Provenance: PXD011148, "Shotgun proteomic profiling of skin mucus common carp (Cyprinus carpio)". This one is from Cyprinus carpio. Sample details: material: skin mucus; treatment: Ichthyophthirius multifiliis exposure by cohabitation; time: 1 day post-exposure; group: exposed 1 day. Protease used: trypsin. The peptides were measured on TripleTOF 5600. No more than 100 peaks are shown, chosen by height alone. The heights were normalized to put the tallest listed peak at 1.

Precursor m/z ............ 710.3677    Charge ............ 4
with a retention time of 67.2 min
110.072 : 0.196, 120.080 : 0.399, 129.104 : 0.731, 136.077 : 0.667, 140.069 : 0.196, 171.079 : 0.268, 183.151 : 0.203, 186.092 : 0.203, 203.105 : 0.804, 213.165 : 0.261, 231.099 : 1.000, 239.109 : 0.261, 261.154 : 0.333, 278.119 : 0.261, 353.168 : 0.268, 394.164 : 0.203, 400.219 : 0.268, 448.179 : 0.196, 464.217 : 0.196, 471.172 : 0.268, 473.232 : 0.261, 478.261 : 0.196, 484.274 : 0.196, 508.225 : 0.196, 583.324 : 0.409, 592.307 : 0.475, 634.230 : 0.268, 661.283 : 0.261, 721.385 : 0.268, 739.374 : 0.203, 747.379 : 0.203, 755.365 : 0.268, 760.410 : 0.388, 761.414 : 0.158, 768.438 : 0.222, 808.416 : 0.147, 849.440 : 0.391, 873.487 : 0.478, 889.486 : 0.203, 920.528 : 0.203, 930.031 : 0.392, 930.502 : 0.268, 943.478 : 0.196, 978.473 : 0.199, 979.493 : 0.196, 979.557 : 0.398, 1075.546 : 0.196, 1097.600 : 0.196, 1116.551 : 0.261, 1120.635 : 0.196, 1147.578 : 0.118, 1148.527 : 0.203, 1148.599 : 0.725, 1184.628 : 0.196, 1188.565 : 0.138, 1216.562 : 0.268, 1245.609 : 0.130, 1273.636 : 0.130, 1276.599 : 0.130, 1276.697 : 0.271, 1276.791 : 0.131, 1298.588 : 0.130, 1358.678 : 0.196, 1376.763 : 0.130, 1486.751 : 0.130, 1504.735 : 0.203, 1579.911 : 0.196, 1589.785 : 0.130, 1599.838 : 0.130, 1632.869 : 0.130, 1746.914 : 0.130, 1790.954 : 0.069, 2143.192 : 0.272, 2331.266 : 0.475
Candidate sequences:
1) TEYNSTNAVLLQEVKGLEKEC[Carbamidomethyl]TALK	firm, 99%
Mods: carbamidomethylation on C21 | Formula: C122H204N32O43S | Calculated monoisotopic mass: 2837.4481 Da | Precursor mass error: -2.2 ppm | Share of listed intensity explained: 39% | Cleavages seen: 12 of 24 | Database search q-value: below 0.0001 | Residues whose order the peaks leave open: T1-E2, S5-T6, N7-A8, Q12-V14, G16-E18, K19-E20, C21-K25
Annotation: 231.099 (b2+) | 203.105 (a2+) | 129.104 (y1-H2O+) | 1148.599 (y10+) | 136.077 (Imm-Y) | 873.487 (y15++) | 592.307 (y5+) | 2331.266 (y21+) | 979.557 (y17++) | 930.031 (y16++) | 849.440 (y7+) | 2143.192 (y19+) | 1276.697 (y11+) | 394.164 (b3+) | 808.416 (y14-NH3++) | 1245.609 (b22-H2O++) | 1632.869 (y14+)